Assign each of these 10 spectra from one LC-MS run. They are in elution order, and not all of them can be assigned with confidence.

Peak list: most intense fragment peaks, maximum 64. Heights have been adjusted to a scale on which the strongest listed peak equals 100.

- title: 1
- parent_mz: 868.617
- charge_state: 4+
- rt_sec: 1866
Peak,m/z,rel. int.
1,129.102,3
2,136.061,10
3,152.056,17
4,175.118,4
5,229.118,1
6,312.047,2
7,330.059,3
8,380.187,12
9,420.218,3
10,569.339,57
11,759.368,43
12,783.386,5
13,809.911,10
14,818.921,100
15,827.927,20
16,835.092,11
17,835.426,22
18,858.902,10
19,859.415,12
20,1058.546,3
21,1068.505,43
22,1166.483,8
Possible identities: unidentified

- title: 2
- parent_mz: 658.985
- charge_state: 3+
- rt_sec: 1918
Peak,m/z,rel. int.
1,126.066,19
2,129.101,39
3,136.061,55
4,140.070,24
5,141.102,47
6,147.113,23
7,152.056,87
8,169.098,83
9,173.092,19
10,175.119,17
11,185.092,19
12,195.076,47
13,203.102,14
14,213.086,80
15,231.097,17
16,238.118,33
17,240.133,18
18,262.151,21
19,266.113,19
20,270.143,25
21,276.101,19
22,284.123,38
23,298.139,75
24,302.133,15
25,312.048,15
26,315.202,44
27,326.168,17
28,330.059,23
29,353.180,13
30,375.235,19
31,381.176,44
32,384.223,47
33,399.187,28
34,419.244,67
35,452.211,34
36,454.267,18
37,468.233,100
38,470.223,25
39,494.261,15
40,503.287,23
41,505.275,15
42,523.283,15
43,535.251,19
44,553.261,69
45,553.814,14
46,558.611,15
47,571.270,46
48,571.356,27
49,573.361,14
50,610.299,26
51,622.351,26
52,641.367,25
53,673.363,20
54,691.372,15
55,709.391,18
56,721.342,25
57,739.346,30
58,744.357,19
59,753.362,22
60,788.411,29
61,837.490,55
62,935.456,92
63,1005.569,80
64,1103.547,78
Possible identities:
1. ETAPAETATPAPVEKS(+79.97)PAK	99%
What each peak is:
- y1, 147.113
- y3, 315.202
- y5, 610.299
- y8, 935.456
- y8(2+), 468.233
- y10, 1103.547
- y14(2+), 753.362
- y16(3+), 558.611
- b2, 231.097
- b3, 302.133
- b4, 399.187
- b5, 470.223
- y1-H2O, 129.101
- y4-H3PO4, 384.223
- y8-H3PO4(2+), 419.244
- y10-H3PO4, 1005.569
- y10-H3PO4(2+), 503.287
- y11-H3PO4(2+), 553.814
- y14-H2O(2+), 744.357
- b2-H2O, 213.086
- b3-H2O, 284.123
- b4-H2O, 381.176
- b5-H2O, 452.211
- a2, 203.102
- internal AP-CO, 141.102
- internal AP, 169.098
- internal TA, 173.092
- internal APA, 240.133
- internal TAP, 270.143
- internal PAE, 298.139
- internal PVE, 326.168
- internal PVEK, 454.267
- internal PAPVE, 494.261
- internal PAETAT, 571.270
- internal PAPVEK, 622.351

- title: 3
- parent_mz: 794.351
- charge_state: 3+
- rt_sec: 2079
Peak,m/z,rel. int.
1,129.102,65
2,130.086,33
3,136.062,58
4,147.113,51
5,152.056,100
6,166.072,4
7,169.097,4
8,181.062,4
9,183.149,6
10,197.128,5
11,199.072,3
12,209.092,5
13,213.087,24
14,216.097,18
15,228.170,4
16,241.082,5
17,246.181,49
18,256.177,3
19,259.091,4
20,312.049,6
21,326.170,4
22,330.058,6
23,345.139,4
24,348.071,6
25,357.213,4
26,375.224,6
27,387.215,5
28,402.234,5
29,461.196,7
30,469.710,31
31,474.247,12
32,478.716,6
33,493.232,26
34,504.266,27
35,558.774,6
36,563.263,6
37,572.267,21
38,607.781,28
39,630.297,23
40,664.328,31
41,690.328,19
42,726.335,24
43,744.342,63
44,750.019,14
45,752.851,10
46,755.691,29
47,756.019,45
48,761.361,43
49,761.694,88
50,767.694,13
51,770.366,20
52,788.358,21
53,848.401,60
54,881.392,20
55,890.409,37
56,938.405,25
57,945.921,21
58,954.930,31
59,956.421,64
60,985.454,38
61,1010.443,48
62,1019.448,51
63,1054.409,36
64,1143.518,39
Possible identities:
1. RVMSS(+79.97)SNPDLAGTHSAADEEVK	45%
2. RVMSSS(+79.97)NPDLAGTHSAADEEVK	45%
The fragments leave the site open.
What each peak is (first sequence):
- y1, 147.113
- y2, 246.181
- y3, 375.224
- y4, 504.266
- y6, 690.328
- y7, 761.361
- y8, 848.401
- y9, 985.454
- y9(2+), 493.232
- y11, 1143.518
- y11(2+), 572.267
- y12(2+), 607.781
- y13(2+), 664.328
- y15(2+), 770.366
- b2, 256.177
- b3, 387.215
- b4, 474.247
- b9, 1054.409
- y1-H2O, 129.102
- y1-NH3, 130.086
- y2-H2O, 228.170
- y3-H2O, 357.213
- y11-H2O(2+), 563.263
- b6-H3PO4, 630.297
- b7-H3PO4, 744.342
- b9-H3PO4, 956.421
- b9-H3PO4(2+), 478.716
- b18-H3PO4(2+), 890.409
- b19-H3PO4(2+), 954.930
- b20-H3PO4(2+), 1019.448
- parent-H3PO4(3+), 761.694
- internal PD, 213.087
- internal EE-H2O, 241.082
- internal EE, 259.091
- internal PDL, 326.170
- internal SAAD, 345.139

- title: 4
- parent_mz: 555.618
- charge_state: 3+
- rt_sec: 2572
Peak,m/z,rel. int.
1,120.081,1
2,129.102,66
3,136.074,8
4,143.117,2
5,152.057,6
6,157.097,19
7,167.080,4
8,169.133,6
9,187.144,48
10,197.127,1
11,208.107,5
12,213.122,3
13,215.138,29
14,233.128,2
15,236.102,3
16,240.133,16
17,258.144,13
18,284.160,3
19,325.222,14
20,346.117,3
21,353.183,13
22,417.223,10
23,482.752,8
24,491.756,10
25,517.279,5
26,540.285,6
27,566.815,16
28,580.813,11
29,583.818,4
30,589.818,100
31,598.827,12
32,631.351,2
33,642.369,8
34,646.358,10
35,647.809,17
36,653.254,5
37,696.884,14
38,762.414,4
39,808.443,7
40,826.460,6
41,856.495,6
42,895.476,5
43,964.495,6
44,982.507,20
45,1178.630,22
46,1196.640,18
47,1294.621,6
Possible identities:
1. GVTIPYRPKPSSS(+79.97)PV	90%
2. GVTIPYRPKPSS(+79.97)SPV	5%
The fragments leave the site open.
What each peak is (first sequence):
- y2, 215.138
- y6, 653.254
- y11, 1294.621
- y11(2+), 647.809
- b2, 157.097
- b3, 258.144
- b6, 631.351
- b12(2+), 642.369
- y2-H2O, 197.127
- y3-H3PO4, 284.160
- y11-H3PO4, 1196.640
- y11-H3PO4(2+), 598.827
- b3-H2O, 240.133
- a2, 129.102
- internal PYR, 417.223
- Y immonium, 136.074

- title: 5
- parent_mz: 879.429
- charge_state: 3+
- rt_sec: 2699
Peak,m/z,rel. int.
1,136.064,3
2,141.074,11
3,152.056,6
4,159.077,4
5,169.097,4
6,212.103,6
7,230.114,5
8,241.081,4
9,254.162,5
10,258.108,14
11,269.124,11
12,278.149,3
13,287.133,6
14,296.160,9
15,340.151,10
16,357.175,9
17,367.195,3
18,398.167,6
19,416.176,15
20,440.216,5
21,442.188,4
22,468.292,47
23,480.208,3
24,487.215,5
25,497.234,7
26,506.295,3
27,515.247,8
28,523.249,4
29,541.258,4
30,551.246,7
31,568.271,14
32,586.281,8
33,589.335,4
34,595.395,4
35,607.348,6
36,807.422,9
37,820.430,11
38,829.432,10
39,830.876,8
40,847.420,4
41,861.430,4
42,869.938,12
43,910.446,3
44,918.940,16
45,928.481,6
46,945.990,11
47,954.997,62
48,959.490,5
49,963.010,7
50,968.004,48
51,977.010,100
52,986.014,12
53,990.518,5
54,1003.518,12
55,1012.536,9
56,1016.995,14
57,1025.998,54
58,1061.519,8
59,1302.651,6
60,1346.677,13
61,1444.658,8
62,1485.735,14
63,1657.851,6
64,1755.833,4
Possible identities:
1. GTQEVAPPTPLTPTSHTANTS(+79.97)PRPV	80%
2. GTQEVAPPTPLTPTSHTANT(+79.97)SPRPV	5%
The fragments leave the site open.
What each peak is (first sequence):
- y4, 468.292
- y13, 1444.658
- y16, 1755.833
- y19(2+), 1025.998
- y20(2+), 1061.519
- b2, 159.077
- b3, 287.133
- b4, 416.176
- b5, 515.247
- b6, 586.281
- y13-H3PO4, 1346.677
- y16-H3PO4, 1657.851
- y16-H3PO4(2+), 829.432
- y18-H3PO4(2+), 928.481
- y19-H3PO4(2+), 977.010
- y19-H2O(2+), 1016.995
- y20-H3PO4(2+), 1012.536
- b3-H2O, 269.124
- b4-H2O, 398.167
- b5-H2O, 497.234
- b6-H2O, 568.271
- internal AP, 169.097
- internal TQ-H2O, 212.103
- internal TQ, 230.114
- internal PR, 254.162
- internal QE, 258.108
- internal PPT-H2O, 278.149
- internal PPT, 296.160
- internal QEV, 357.175
- internal APPT, 367.195
- internal PPTPL, 506.295

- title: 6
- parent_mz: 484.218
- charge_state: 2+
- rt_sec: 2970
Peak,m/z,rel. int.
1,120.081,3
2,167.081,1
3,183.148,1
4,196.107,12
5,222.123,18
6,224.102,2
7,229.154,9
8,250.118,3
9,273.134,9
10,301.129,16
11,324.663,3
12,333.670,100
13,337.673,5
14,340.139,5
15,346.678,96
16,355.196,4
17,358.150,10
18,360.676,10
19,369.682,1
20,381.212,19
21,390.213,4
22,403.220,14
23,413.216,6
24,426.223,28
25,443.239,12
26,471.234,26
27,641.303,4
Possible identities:
1. HYGITS(+79.97)PI	90%
2. HYGIT(+79.97)SPI	5%
The fragments leave the site open.
What each peak is (first sequence):
- y2, 229.154
- b2, 301.129
- b3, 358.150
- b4, 471.234
- b3-H2O, 340.139
- b6-H3PO4, 641.303
- b7-H3PO4(2+), 369.682
- a2, 273.134
- a4, 443.239

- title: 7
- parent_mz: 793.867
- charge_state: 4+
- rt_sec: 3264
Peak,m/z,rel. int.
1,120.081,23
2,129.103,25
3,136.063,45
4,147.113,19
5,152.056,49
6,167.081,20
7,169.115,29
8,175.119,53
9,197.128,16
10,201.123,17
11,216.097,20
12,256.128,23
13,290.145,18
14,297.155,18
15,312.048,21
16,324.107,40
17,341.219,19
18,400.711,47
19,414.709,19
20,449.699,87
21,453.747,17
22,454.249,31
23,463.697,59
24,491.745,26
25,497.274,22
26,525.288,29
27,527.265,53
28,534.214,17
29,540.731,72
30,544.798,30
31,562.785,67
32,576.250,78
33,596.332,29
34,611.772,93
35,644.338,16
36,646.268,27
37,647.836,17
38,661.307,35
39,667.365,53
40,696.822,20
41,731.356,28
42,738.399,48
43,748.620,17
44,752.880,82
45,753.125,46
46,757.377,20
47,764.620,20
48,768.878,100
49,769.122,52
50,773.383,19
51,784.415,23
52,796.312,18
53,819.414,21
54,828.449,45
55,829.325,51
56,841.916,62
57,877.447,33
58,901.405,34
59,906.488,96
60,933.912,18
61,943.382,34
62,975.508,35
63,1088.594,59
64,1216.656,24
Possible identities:
1. RS(+79.97)PPGAGGS(+79.97)PPGAAVAPSALQLS(+79.97)PAAAAAAAHR	99%
What each peak is:
- y1, 175.119
- y4, 454.249
- y5, 525.288
- y6, 596.332
- y7, 667.365
- y8, 738.399
- y10, 906.488
- y10(2+), 453.747
- y17(2+), 841.916
- y18(2+), 877.447
- b2, 324.107
- b6, 646.268
- y11-H3PO4, 975.508
- y12-H3PO4, 1088.594
- y12-H3PO4(2+), 544.798
- y13-H3PO4, 1216.656
- y18-H3PO4(2+), 828.449
- b9-H3PO4, 829.325
- b10-H3PO4(2+), 463.697
- b12-H3PO4(2+), 540.731
- b13-H3PO4(2+), 576.250
- b14-H3PO4(2+), 611.772
- b15-H3PO4(2+), 661.307
- b16-H3PO4(2+), 696.822
- internal APS, 256.128
- internal PGAA, 297.155
- internal PSALQ, 497.274

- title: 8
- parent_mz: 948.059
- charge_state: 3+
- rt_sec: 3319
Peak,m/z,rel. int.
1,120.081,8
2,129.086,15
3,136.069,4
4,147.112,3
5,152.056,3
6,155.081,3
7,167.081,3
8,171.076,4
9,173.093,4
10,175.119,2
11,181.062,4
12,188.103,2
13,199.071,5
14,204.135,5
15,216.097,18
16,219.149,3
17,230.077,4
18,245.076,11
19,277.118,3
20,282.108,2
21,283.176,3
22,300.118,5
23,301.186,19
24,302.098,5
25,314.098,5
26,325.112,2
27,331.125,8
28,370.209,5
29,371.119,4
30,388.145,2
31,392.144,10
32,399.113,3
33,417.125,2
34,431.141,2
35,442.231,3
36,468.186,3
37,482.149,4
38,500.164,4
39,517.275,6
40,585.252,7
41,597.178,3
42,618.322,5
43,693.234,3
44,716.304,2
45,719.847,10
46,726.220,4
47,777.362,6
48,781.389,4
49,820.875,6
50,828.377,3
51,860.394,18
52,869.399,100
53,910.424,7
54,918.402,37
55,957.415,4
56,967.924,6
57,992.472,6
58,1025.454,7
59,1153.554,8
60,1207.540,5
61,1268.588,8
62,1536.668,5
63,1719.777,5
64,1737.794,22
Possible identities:
1. TNDGEDEFVPSDGLDKDEYTFS(+79.97)PGK	99%
What each peak is:
- y1, 147.112
- y2, 204.135
- y3, 301.186
- y4, 468.186
- y6, 716.304
- y13, 1536.668
- y16(2+), 918.402
- y17(2+), 967.924
- b2, 216.097
- b3, 331.125
- b4, 388.145
- y3-H2O, 283.176
- y4-H3PO4, 370.209
- y5-H3PO4, 517.275
- y6-H3PO4, 618.322
- y7-H3PO4, 781.389
- y8-H3PO4, 910.424
- y9-H3PO4, 1025.454
- y10-H3PO4, 1153.554
- y11-H3PO4, 1268.588
- y13-H3PO4(2+), 719.847
- y14-H3PO4(2+), 777.362
- y15-H3PO4(2+), 820.875
- y16-H3PO4, 1737.794
- y16-H3PO4(2+), 869.399
- y18-H3PO4(2+), 992.472
- y22-H3PO4(2+), 1207.540
- b2-NH3, 199.071
- b3-NH3, 314.098
- b4-NH3, 371.119
- b5-NH3, 500.164
- a2, 188.103
- internal PG, 155.081
- internal ND, 230.077
- internal ED, 245.076
- internal EF, 277.118
- internal PSD-H2O, 282.108
- internal PSD, 300.118
- internal DGE, 302.098
- internal DEF, 392.144
- internal DGED, 417.125
- internal GEDE, 431.141
- internal PSDGLD, 585.252
- F immonium, 120.081

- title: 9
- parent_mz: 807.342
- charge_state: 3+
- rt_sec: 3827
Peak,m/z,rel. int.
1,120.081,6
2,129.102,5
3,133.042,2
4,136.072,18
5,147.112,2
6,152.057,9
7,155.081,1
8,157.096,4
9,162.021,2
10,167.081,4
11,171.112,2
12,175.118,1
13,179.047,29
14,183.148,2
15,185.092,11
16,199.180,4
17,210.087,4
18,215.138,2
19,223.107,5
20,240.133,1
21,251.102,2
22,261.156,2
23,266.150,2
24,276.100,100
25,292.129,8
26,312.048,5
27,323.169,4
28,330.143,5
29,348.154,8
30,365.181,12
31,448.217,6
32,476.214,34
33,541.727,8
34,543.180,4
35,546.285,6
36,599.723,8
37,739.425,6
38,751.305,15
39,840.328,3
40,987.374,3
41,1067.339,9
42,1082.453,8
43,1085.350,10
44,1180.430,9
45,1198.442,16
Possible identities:
1. ESSHNS(+79.97)SFELIGSTIPSYQPC(+57.02)	30%
2. ESSHNSS(+79.97)FELIGSTIPSYQPC(+57.02)	30%
3. ESS(+79.97)HNSSFELIGSTIPSYQPC(+57.02)	15%
4. ES(+79.97)SHNSSFELIGSTIPSYQPC(+57.02)	10%
The fragments leave the site open.
What each peak is (first sequence):
- y1, 179.047
- y2, 276.100
- y6, 751.305
- b9, 1085.350
- b9(2+), 543.180
- b10, 1198.442
- b10(2+), 599.723
- b9-H3PO4, 987.374
- b9-H2O, 1067.339
- b10-H2O, 1180.430
- internal PS-CO, 157.096
- internal PS-H2O, 167.081
- internal IG, 171.112
- internal PS, 185.092
- internal TI, 215.138
- internal SY-CO, 223.107
- internal SY, 251.102
- internal YQ, 292.129
- internal PSY-H2O, 330.143
- internal PSY, 348.154
- internal PSYQ, 476.214
- F immonium, 120.081
- C(cam) immonium, 133.042

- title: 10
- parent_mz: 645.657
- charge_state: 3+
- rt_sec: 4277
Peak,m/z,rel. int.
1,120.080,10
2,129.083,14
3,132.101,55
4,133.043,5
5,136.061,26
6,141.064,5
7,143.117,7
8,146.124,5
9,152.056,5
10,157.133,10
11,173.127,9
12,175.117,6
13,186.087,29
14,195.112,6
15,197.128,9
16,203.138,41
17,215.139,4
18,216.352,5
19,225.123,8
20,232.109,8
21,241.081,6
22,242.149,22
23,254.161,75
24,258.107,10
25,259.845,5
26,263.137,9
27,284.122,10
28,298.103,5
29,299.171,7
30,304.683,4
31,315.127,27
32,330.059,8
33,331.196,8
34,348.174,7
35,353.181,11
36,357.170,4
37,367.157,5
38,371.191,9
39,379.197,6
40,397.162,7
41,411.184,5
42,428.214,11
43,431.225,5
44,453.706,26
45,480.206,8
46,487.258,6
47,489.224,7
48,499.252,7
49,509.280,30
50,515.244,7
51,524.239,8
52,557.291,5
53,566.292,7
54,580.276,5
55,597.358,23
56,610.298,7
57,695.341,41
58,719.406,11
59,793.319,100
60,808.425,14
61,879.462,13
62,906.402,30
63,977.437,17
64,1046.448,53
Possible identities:
1. RPSS(+79.97)VGELASLGQELQAI	50%
2. RPS(+79.97)SVGELASLGQELQAI	40%
The fragments leave the site open.
What each peak is (first sequence):
- y1, 132.101
- y2, 203.138
- y3, 331.196
- b2, 254.161
- b7, 793.319
- b7(2+), 397.162
- b8, 906.402
- b8(2+), 453.706
- b9, 977.437
- b9(2+), 489.224
- b5-H3PO4, 509.280
- b7-H3PO4, 695.341
- b7-H3PO4(2+), 348.174
- b8-H3PO4, 808.425
- b9-H3PO4, 879.462
- b11-H2O(2+), 580.276
- internal GQ, 186.087
- internal LQ, 242.149
- internal QE, 258.107
- internal LGQ, 299.171
- internal GQE, 315.127
- internal QEL-H2O, 353.181
- internal QEL, 371.191
- internal LGQE, 428.214
- internal QELQ, 499.252

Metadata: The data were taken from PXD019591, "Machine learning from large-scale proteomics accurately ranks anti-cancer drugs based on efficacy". The material is from Homo sapiens. Sample details: material: cancer cell line. The protein sample was treated with trypsin for digestion. Spectra were acquired on Q Exactive Plus.